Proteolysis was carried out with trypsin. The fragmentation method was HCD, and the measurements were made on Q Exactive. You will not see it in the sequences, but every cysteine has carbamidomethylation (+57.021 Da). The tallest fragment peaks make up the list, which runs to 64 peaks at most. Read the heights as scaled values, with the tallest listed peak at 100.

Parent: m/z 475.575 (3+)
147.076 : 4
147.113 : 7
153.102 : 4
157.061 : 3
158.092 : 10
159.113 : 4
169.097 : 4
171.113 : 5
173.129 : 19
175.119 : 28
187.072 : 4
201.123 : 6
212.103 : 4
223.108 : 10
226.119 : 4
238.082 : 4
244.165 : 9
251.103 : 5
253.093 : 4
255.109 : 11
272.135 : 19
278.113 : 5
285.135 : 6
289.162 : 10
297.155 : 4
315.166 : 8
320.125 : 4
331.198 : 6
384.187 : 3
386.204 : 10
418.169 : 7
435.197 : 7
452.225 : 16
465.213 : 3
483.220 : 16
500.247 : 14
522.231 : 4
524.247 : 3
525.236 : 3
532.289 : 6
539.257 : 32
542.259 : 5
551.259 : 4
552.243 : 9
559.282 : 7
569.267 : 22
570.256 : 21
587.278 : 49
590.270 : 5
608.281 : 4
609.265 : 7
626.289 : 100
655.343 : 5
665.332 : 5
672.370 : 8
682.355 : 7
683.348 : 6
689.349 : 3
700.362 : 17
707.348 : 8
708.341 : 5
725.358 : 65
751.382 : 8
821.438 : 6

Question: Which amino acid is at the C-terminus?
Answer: Arginine (R).

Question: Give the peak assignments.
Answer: 158.092 -> y1-NH3, 169.097 -> b2-NH3, 173.129 -> internal-SI-CO, 175.119 -> y1, 187.072 -> internal-GE, 201.123 -> internal-SI, 223.108 -> internal-SY-CO, 251.103 -> internal-SY, 272.135 -> y2-NH3, 278.113 -> internal-YN, 285.135 -> b6-H2O++, 289.162 -> y2, 297.155 -> b3-H2O, 315.166 -> b3, 386.204 -> b4, 435.197 -> y3-NH3, 452.225 -> y3, 483.220 -> b5-NH3, 500.247 -> b5, 522.231 -> y4-NH3, 539.257 -> y4, 559.282 -> a6, 569.267 -> b6-H2O, 570.256 -> b6-NH3, 587.278 -> b6, 608.281 -> y5-H2O, 609.265 -> y5-NH3, 626.289 -> y5, 672.370 -> a7, 682.355 -> b7-H2O, 700.362 -> b7, 707.348 -> y6-H2O, 725.358 -> y6

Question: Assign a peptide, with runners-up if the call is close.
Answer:
#1 KGEANSIVSSYNR (0.99)

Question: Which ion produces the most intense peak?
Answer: The peak at m/z 626.289 is y5: the last 5 residues (SSYNR), charge 1+.

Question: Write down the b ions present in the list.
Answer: b3, b4, b5, b6 and b7.